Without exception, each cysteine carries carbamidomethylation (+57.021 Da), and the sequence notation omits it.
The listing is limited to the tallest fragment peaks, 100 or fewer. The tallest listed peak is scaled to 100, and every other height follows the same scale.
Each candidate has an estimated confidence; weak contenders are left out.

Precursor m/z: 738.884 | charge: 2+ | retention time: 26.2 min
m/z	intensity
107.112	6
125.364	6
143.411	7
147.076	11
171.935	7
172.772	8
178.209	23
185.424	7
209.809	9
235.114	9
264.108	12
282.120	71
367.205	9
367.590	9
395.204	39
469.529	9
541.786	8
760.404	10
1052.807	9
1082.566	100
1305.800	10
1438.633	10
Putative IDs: {"SGHLPPGAPGKVSIC": "low"}
Observed mass: 1475.753 Da
What each peak is: y7 (760.404); y11 (1082.566); y11(2+) (541.786); b3 (282.120); b4 (395.204); b3-H2O (264.108)

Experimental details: Conditions of this sample: run type: standard; material: synthetic tryptic peptide pool. Recorded with HCD fragmentation (instrument: Orbitrap Fusion ETD). The peptides are synthetic standards.